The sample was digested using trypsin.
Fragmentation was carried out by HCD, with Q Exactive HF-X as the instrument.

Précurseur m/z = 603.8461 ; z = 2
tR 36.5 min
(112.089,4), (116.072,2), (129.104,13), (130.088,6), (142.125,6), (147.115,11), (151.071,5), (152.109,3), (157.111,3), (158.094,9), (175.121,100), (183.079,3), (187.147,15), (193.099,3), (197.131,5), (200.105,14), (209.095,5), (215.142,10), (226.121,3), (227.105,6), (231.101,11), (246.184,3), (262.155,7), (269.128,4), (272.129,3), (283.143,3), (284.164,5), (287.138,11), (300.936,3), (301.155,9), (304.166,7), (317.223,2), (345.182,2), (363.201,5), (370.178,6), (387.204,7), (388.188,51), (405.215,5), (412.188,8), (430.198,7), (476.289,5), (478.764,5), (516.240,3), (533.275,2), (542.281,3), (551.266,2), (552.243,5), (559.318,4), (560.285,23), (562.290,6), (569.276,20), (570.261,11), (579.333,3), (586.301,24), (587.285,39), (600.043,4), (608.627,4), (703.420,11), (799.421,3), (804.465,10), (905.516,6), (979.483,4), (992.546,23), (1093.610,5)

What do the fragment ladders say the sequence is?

With a charge of 2+, the precursor at m/z 603.8461 amounts to 1205.678 Da as a neutral molecule.

The y ladder begins at 19.018 (water plus a proton) and is read from the C-terminus:
y1 175.121: +156.103 = R
y2 262.155: +87.034 = S
y3 363.201: +101.046 = T
y4 476.289: +113.088 = L/I
y6 703.420: +227.131 = a mass that would fit A + R, or L/I + N, or Q + V
y7 804.465: +101.045 = T
y8 905.516: +101.051 = T
y9 992.546: +87.030 = S
y10 1093.610: +101.064 = T
Difference between MH+ and the last y ion: 113.07 = L/I

These singly charged ions give only part of the sequence: LTSTT{227.131}LTSR. Any L could be I.

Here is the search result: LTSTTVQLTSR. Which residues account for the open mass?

227.131: VQ, 227.127 by calculation
Calculated mass 1205.662 Da; observed 1205.678 Da.

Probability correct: 99%
Peaks accounted for:
112.089	immonium R-17
157.111	y1-18
158.094	y1-17
175.121	y1
187.147	a2
197.131	b2-18
215.142	b2
262.155	y2
284.164	b3-18
363.201	y3
476.289	y4
703.420	y6
804.465	y7
905.516	y8
992.546	y9
1093.610	y10